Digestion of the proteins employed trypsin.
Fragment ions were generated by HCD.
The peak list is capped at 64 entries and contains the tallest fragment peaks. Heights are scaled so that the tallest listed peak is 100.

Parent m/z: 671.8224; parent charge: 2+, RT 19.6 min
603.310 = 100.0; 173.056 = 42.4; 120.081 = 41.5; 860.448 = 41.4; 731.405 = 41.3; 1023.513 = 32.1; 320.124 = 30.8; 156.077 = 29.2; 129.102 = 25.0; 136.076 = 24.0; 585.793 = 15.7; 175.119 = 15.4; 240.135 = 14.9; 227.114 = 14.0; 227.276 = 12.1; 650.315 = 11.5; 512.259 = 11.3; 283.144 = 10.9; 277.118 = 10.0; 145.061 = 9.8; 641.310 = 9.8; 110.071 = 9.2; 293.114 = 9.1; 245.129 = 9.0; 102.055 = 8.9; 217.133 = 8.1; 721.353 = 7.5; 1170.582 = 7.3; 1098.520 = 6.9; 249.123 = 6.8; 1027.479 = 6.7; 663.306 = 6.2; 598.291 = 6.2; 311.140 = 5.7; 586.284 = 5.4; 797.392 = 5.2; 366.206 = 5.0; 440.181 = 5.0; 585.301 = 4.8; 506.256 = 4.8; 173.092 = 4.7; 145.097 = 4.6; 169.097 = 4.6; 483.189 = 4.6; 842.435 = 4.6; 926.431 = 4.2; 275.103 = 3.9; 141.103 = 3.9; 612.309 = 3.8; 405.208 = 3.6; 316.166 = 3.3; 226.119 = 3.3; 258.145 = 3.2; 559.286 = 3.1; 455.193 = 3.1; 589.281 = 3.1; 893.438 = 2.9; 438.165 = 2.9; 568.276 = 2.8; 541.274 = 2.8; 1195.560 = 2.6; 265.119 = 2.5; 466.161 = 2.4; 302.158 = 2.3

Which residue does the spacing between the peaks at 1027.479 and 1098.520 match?
For a gap of 71.041, the match is alanine (A), with residue mass 71.037.

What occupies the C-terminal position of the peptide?
Histidine, written H.

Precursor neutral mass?
Neutral mass = 2 × (m/z − 1.00728) = 1341.630 Da.

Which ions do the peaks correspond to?
156.077 y1, 227.114 y2, 541.274 y5, 612.309 y6, 797.392 y8, 926.431 y9, 1027.479 y10, 1098.520 y11, 598.291 y12++, 245.129 b2, 316.166 b3, 589.281 y12-H2O++, 217.133 a2, 663.306 precursor-NH3++, 102.055 Imm-E, 110.071 Imm-H, 120.081 Imm-F

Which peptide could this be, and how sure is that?
FPATENAANTVAH
Certainty: 99%